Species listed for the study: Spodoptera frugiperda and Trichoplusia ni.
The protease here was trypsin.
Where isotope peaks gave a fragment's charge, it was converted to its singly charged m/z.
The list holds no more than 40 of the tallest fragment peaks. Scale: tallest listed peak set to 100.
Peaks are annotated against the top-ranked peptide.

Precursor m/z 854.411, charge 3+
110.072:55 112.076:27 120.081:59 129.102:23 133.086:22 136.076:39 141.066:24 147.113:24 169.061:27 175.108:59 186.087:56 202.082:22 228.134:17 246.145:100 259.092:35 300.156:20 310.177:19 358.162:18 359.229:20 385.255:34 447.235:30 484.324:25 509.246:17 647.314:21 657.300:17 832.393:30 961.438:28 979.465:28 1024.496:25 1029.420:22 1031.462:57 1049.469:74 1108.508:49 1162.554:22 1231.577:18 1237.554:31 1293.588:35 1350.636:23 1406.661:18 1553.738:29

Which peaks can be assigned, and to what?
147.113: y1 +K, 310.177: y2 +Y, 447.235: y3 +H, 647.314: y5 +AE, 832.393: y7 +NA, 961.438: y8 +E, 1108.508: y9 +F, 1293.588: y11 +GQ, 1406.661: y12 +L, 1553.738: y13 +F, 186.087: b2 +AN, 129.102: y1-18, 169.061: b2-17, 202.082: NS internal, 228.134: NL internal, 110.072: immonium H, 120.081: immonium F, 136.076: immonium Y

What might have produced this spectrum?
ANSNLGNSHIFLGQFENAAEHYK (confident, 99%)

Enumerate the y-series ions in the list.
y1, y2, y3, y5, y7, y8, y9, y11, y12 and y13.

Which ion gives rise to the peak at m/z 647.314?
The ion at m/z 647.314 is y5, corresponding to the last 5 residues (AEHYK), charge 1+.

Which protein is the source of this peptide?
G-protein-signaling modulator 2 (LOC118268803, A0A2H1WJV0, Spodoptera frugiperda), residues 243 to 265 (other genes whose proteins hold it: 1).